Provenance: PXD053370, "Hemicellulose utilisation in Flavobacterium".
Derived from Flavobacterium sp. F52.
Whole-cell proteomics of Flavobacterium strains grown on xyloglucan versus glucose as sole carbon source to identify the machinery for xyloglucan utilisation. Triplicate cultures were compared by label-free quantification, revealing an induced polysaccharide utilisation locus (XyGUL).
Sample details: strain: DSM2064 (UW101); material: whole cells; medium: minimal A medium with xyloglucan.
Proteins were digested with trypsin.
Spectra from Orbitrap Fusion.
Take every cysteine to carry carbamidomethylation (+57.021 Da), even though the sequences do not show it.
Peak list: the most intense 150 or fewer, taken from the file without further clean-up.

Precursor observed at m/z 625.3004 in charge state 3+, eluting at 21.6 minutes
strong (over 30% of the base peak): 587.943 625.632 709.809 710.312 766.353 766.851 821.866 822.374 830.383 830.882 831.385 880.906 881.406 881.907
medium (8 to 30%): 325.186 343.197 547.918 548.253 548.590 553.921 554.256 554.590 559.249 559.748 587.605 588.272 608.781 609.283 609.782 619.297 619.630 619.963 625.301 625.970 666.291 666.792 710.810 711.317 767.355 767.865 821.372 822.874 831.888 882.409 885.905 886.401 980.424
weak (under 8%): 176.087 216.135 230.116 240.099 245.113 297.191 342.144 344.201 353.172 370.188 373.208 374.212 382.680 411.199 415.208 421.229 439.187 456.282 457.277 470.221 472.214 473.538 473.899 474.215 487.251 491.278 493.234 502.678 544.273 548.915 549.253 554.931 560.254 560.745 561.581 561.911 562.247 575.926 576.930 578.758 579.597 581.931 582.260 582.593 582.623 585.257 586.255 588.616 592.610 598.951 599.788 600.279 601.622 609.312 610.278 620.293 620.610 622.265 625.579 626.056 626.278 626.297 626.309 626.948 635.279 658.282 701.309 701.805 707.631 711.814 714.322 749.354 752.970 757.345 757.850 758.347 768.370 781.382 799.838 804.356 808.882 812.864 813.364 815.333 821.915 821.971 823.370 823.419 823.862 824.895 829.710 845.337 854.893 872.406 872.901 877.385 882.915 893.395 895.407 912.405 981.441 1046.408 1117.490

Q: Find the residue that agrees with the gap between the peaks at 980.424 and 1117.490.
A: The two peaks differ by 137.066; this matches histidine (H), residue mass 137.059.

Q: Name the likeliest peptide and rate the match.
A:
  ITQISDVHSGSFDNPEK: 0.99

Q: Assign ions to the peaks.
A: b3-H2O = 325.186, b3 = 343.197, b3 13C = 344.201, y3 = 373.208, y3 13C = 374.212, b4 = 456.282, y4-NH3 = 470.221, y4 = 487.251, y15+++ = 553.921, y15+++ 13C = 554.256, y15+++ 13C2 = 554.590, y10++ = 559.249, y10++ 13C = 559.748, y10++ 13C2 = 560.254, y5-NH3 = 585.257, y16+++ = 587.605, y16+++ 13C = 587.943, y16+++ 13C2 = 588.272, y11++ = 608.781, y11++ 13C = 609.283, y11++ 13C2 = 609.782, y11++ 13C3 = 610.278, p-H2O+++ = 619.297, p-H2O+++ 13C = 619.630, p-H2O+++ 13C2 = 619.963, p-H2O+++ 13C3 = 620.293, p+++ = 625.301, y12++ = 666.291, y12++ 13C = 666.792, y13++ = 709.809, y13++ 13C = 710.312, y13++ 13C2 = 710.810, y13++ 13C3 = 711.317, y6 = 749.354, y14-H2O++ = 757.345, y14-H2O++ 13C = 757.850, y14++ = 766.353, y14++ 13C = 766.851, y14++ 13C2 = 767.355, y15-H2O++ = 821.372, y15-NH3++ = 821.866, y15-NH3++ 13C = 822.374, y15-NH3++ 13C2 = 822.874, y15-NH3++ 13C3 = 823.370, y15++ = 830.383, y15++ 13C = 830.882, y15++ 13C2 = 831.385, y15++ 13C3 = 831.888, y16++ = 880.906, y16++ 13C = 881.406, y16++ 13C2 = 881.907, y16++ 13C3 = 882.409, y8 = 893.395, y9 = 980.424, y10 = 1117.490